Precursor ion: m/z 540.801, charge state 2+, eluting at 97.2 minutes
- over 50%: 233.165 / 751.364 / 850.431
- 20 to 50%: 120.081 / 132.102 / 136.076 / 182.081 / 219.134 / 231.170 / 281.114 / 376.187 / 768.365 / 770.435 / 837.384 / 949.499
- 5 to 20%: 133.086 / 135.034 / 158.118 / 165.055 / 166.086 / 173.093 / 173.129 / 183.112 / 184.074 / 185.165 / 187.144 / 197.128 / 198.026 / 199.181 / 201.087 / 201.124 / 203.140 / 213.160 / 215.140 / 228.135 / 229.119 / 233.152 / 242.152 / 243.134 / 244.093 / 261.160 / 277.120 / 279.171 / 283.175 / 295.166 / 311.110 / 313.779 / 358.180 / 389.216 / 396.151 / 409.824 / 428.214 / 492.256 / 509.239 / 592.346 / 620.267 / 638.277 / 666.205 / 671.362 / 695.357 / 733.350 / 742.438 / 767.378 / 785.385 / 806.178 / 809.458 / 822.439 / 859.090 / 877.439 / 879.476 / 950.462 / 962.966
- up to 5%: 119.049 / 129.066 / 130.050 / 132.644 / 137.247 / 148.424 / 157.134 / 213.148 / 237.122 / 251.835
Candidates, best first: {"EEHIELVVL": "99%"}
Formula: C49H81N11O16
Calculated monoisotopic mass: 1079.5863 Da
Cleavages seen: 6 of 8
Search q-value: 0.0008
From protein: Embigin (EMB, Q6PCB8)
Organism: Homo sapiens
Peak identities: y1 at 132.102, y2-H2O at 213.160, y2 at 231.170, b6^2 at 376.187, b3 at 396.151, b4 at 509.239, b5-H2O at 620.267, b5 at 638.277, b6-H2O at 733.350, b6 at 751.364, a7 at 822.439, b7 at 850.431, b8 at 949.499

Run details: The sample under study is from Homo sapiens. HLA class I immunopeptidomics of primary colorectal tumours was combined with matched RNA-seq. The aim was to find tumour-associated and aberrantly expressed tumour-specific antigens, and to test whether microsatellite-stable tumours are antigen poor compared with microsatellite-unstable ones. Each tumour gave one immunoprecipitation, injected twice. Experimental condition: material: primary tumor tissue (colon); clinical group: colorectal adenocarcinoma; extract: HLA class I peptides (W6/32 immunoprecipitation). A protease was not used on the sample before the peptides were measured. Acquisition instrument: Orbitrap Ascend.